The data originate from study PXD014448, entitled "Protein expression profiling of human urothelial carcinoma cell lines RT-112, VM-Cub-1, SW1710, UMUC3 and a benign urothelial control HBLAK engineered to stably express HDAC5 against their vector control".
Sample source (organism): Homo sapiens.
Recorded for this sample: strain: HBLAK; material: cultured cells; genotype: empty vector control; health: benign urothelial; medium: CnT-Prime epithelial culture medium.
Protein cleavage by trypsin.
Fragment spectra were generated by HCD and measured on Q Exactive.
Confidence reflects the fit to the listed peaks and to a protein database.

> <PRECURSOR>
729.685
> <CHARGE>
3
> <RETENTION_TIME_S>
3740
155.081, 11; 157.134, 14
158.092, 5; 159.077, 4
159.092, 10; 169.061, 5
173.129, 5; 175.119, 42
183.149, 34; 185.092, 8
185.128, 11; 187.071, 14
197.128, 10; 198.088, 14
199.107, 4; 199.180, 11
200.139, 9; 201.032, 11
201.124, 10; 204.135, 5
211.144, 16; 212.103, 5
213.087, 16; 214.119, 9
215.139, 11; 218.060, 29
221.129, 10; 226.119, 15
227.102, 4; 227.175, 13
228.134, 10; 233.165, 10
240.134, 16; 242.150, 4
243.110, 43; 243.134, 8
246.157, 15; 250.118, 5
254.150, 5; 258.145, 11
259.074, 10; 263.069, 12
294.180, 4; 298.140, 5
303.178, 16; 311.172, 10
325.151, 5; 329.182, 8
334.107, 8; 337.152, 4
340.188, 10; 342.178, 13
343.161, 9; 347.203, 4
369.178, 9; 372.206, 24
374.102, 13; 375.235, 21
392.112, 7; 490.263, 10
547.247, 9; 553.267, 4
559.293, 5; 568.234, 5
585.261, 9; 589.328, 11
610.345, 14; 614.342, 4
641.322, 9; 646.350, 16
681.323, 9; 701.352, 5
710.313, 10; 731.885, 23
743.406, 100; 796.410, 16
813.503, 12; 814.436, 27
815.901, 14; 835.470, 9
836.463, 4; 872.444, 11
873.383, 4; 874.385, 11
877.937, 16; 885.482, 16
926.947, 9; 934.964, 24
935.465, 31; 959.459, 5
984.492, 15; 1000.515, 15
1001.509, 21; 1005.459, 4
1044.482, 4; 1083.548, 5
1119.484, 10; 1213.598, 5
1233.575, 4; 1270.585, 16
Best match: (cam)-GQVGGEINVEM(ox)DAAPGVDLSR - 70%
Measured neutral mass: 2186.033 Da
Fragment assignments: 743.406 y7+, 243.110 b2+, 175.119 y1+, 814.436 y8+, 372.206 y7++, 375.235 y3+, 240.134 AAP internal, 646.350 y6+, 885.482 y9+, 226.119 APG internal, 1000.515 y10+, 374.102 EM(ox)D-H2O internal, 342.178 b3+, 589.328 y5+, 490.263 y4+, 585.261 b6+, 343.161 NVE internal, 369.178 PGVD internal, 214.119 VGG internal, 681.323 b7-NH3+, 334.107 M(ox)DA internal, 392.112 EM(ox)D internal, 568.234 b6-NH3+, 1083.548 y11-CH4SO+, 158.092 y1-NH3+, 254.150 PGV internal, 325.151 b3-NH3+